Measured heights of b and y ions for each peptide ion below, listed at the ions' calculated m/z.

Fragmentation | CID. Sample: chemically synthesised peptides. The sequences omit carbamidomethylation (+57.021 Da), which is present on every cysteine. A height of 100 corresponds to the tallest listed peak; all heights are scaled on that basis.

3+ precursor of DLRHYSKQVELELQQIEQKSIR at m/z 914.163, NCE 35
288.203 : 9% (y2)
316.198 : 2% (y5 2+)
343.174 : 4% (b5 2+)
375.235 : 43% (y3)
385.219 : 28% (b3)
437.261 : 6% (y7 2+)
501.291 : 5% (y8 2+)
503.330 : 30% (y4)
522.278 : 18% (b4)
564.301 : 5% (b9 2+)
565.320 : 11% (y9 2+)
628.823 : 24% (b10 2+)
631.389 : 73% (y5)
685.342 : 77% (b5)
685.365 : 77% (b11 2+)
686.383 : 71% (y11 2+)
749.886 : 42% (b12 2+)
760.431 : 98% (y6)
772.374 : 34% (b6)
806.428 : 78% (b13 2+)
807.446 : 80% (y13 2+)
856.981 : 27% (y14 2+)
873.515 : 100% (y7)
900.469 : 34% (b7)

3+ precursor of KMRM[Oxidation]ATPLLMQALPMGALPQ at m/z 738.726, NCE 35
244.129 : 7% (y2)
260.143 : 1% (b2)
282.143 : 1% (b4 2+)
357.213 : 1% (y3)
368.186 : 1% (b6 2+)
416.244 : 1% (b3)
428.250 : 1% (y4)
473.254 : 1% (b8 2+)
485.272 : 1% (y5)
529.796 : 1% (b9 2+)
563.279 : 1% (b4)
595.316 : 1% (b10 2+)
616.312 : 1% (y6)
634.316 : 1% (b5)
659.346 : 1% (b11 2+)
694.864 : 1% (b12 2+)
713.365 : 2% (y7)
751.406 : 3% (b13 2+)
799.933 : 1% (b14 2+)
826.449 : 1% (y8)
832.417 : 1% (b7)
865.453 : 1% (b15 2+)
893.964 : 1% (b16 2+)
897.486 : 1% (y9)
929.482 : 11% (b17 2+)
945.501 : 1% (b8)
978.017 : 3% (y18 2+)
986.024 : 100% (b18 2+)
1025.545 : 1% (y10)
1034.551 : 3% (b19 2+)
1043.538 : 1% (y19 2+)
1058.585 : 1% (b9)
1156.585 : 1% (y11)
1189.625 : 1% (b10)
1269.669 : 1% (y12)
1479.806 : 1% (y14)
1501.805 : 1% (b13)

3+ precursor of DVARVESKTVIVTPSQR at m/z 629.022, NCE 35
215.103 : 3% (b2)
244.135 : 3% (y4 2+)
271.158 : 1% (b5 2+)
286.140 : 2% (b3)
294.659 : 1% (y5 2+)
303.178 : 1% (y2)
335.680 : 1% (b6 2+)
344.193 : 1% (y6 2+)
379.196 : 1% (b7 2+)
390.210 : 1% (y3)
442.241 : 10% (b4)
443.243 : 5% (b8 2+)
450.269 : 1% (y8 2+)
487.262 : 54% (y4)
493.767 : 13% (b9 2+)
500.793 : 5% (y9 2+)
541.309 : 35% (b5)
543.301 : 29% (b10 2+)
588.310 : 78% (y5)
599.843 : 20% (b11 2+)
608.356 : 29% (y11 2+)
649.377 : 10% (b12 2+)
670.352 : 38% (b6)
687.378 : 100% (y6)
699.901 : 9% (b13 2+)
722.412 : 2% (y13 2+)
748.428 : 25% (b14 2+)
757.384 : 23% (b7)
791.944 : 4% (b15 2+)
800.462 : 65% (y7)
835.981 : 5% (y15 2+)
885.479 : 46% (b8)
885.515 : 46% (y16 2+)
899.531 : 20% (y8)
986.527 : 5% (b9)
1000.579 : 9% (y9)
1085.595 : 2% (b10)
1128.674 : 1% (y10)
1198.679 : 1% (b11)
1215.706 : 1% (y11)
1297.747 : 1% (b12)

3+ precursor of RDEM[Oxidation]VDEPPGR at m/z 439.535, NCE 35
116.574 : 1% (y2 2+)
165.100 : 2% (y3 2+)
175.119 : 2% (y1)
201.093 : 1% (b3 2+)
213.627 : 39% (y4 2+)
232.140 : 5% (y2)
272.135 : 3% (b2)
274.610 : 6% (b4 2+)
278.148 : 6% (y5 2+)
324.145 : 19% (b5 2+)
329.193 : 36% (y3)
335.661 : 18% (y6 2+)
385.196 : 5% (y7 2+)
401.178 : 5% (b3)
426.246 : 100% (y4)
446.179 : 21% (b7 2+)
458.713 : 1% (y8 2+)
494.706 : 7% (b8 2+)
523.235 : 2% (y9 2+)
543.232 : 3% (b9 2+)
548.213 : 38% (b4)
555.289 : 39% (y5)
571.743 : 1% (b10 2+)
580.748 : 1% (y10 2+)
647.282 : 39% (b5)
670.315 : 19% (y6)
762.309 : 16% (b6)
769.384 : 1% (y7)
891.351 : 15% (b7)
988.404 : 1% (b8)
1045.462 : 1% (y9)

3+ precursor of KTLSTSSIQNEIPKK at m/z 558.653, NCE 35
186.634 : 1% (y3 2+)
230.150 : 1% (b2)
243.176 : 2% (y4 2+)
266.160 : 1% (b5 2+)
275.208 : 2% (y2)
307.697 : 1% (y5 2+)
343.234 : 2% (b3)
353.193 : 1% (b7 2+)
364.719 : 3% (y6 2+)
372.261 : 29% (y3)
409.735 : 1% (b8 2+)
428.748 : 6% (y7 2+)
430.266 : 1% (b4)
473.764 : 1% (b9 2+)
485.290 : 17% (y8 2+)
485.345 : 17% (y4)
528.806 : 2% (y9 2+)
530.785 : 1% (b10 2+)
531.314 : 3% (b5)
572.322 : 3% (y10 2+)
595.307 : 11% (b11 2+)
614.387 : 7% (y5)
618.346 : 2% (b6)
622.846 : 4% (y11 2+)
651.849 : 3% (b12 2+)
666.362 : 9% (y12 2+)
700.375 : 1% (b13 2+)
705.378 : 13% (b7)
722.904 : 34% (y13 2+)
728.430 : 24% (y6)
764.422 : 13% (b14 2+)
773.428 : 100% (y14 2+)
818.462 : 10% (b8)
856.489 : 12% (y7)
946.520 : 4% (b9)
969.573 : 1% (y8)
1056.605 : 1% (y9)
1060.563 : 1% (b10)
1143.637 : 1% (y10)
1189.606 : 2% (b11)
1244.684 : 1% (y11)
1302.690 : 2% (b12)
1331.717 : 1% (y12)
1399.743 : 1% (b13)

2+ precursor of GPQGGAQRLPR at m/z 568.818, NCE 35
175.119 : 22% (y1)
272.172 : 77% (y2)
283.140 : 13% (b3)
335.211 : 1% (y5 2+)
340.162 : 15% (b4)
370.730 : 6% (y6 2+)
376.694 : 1% (b8 2+)
385.256 : 65% (y3)
397.183 : 4% (b5)
399.241 : 12% (y7 2+)
427.751 : 50% (y8 2+)
433.236 : 11% (b9 2+)
468.220 : 8% (b6)
481.762 : 14% (b10 2+)
491.781 : 30% (y9 2+)
540.307 : 45% (y10 2+)
541.357 : 14% (y4)
596.279 : 6% (b7)
669.415 : 7% (y5)
740.453 : 4% (y6)
752.380 : 71% (b8)
797.474 : 9% (y7)
854.495 : 26% (y8)
865.464 : 100% (b9)
962.517 : 44% (b10)
982.554 : 8% (y9)
1079.607 : 1% (y10)

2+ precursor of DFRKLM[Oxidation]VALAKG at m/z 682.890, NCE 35
204.134 : 3% (y2)
263.103 : 1% (b2)
275.171 : 4% (y3)
353.202 : 2% (y7 2+)
388.255 : 4% (y4)
404.213 : 1% (b6 2+)
419.204 : 4% (b3)
459.293 : 3% (y5)
489.266 : 8% (b8 2+)
545.807 : 7% (b9 2+)
547.299 : 2% (b4)
558.361 : 3% (y6)
581.326 : 30% (b10 2+)
625.376 : 100% (y11 2+)
645.374 : 69% (b11 2+)
660.383 : 26% (b5)
705.396 : 2% (y7)
807.418 : 5% (b6)
818.480 : 1% (y8)
906.487 : 6% (b7)
946.575 : 5% (y9)
977.524 : 9% (b8)
1090.608 : 16% (b9)
1102.677 : 1% (y10)
1161.645 : 21% (b10)
1249.745 : 1% (y11)
1289.740 : 1% (b11)

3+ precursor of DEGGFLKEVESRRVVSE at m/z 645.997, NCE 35
235.092 : 1% (y2)
245.077 : 4% (b2)
295.169 : 1% (y5 2+)
302.098 : 1% (b3)
334.161 : 1% (y3)
359.120 : 2% (b4)
373.219 : 1% (y6 2+)
374.187 : 1% (b7 2+)
416.735 : 38% (y7 2+)
433.229 : 1% (y4)
438.709 : 1% (b8 2+)
481.257 : 1% (y8 2+)
488.243 : 1% (b9 2+)
506.188 : 1% (b5)
530.791 : 19% (y9 2+)
552.764 : 2% (b10 2+)
589.330 : 2% (y5)
595.312 : 9% (y10 2+)
596.280 : 3% (b11 2+)
619.272 : 12% (b6)
659.360 : 12% (y11 2+)
674.331 : 1% (b12 2+)
715.902 : 22% (y12 2+)
745.432 : 1% (y6)
747.367 : 1% (b7)
752.381 : 1% (b13 2+)
789.436 : 12% (y13 2+)
801.915 : 1% (b14 2+)
817.947 : 15% (y14 2+)
832.464 : 1% (y7)
846.457 : 100% (y15 2+)
851.450 : 1% (b15 2+)
876.410 : 4% (b8)
961.506 : 1% (y8)
975.478 : 1% (b9)
1060.575 : 1% (y9)
1104.521 : 4% (b10)
1189.617 : 1% (y10)

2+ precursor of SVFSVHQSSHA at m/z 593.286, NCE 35
187.108 : 3% (b2)
227.114 : 4% (y2)
265.122 : 1% (y5 2+)
314.146 : 2% (y3)
329.171 : 1% (b6 2+)
334.176 : 8% (b3)
383.186 : 3% (y7 2+)
393.201 : 1% (b7 2+)
401.178 : 8% (y4)
421.208 : 3% (b4)
426.702 : 10% (y8 2+)
480.233 : 1% (b9 2+)
500.236 : 100% (y9 2+)
520.277 : 2% (b5)
529.237 : 11% (y5)
548.762 : 28% (b10 2+)
549.770 : 5% (y10 2+)
657.336 : 10% (b6)
666.295 : 53% (y6)
765.364 : 12% (y7)
785.394 : 8% (b7)
852.396 : 25% (y8)
872.426 : 4% (b8)
959.458 : 7% (b9)
999.464 : 21% (y9)
1096.517 : 1% (b10)
1098.533 : 1% (y10)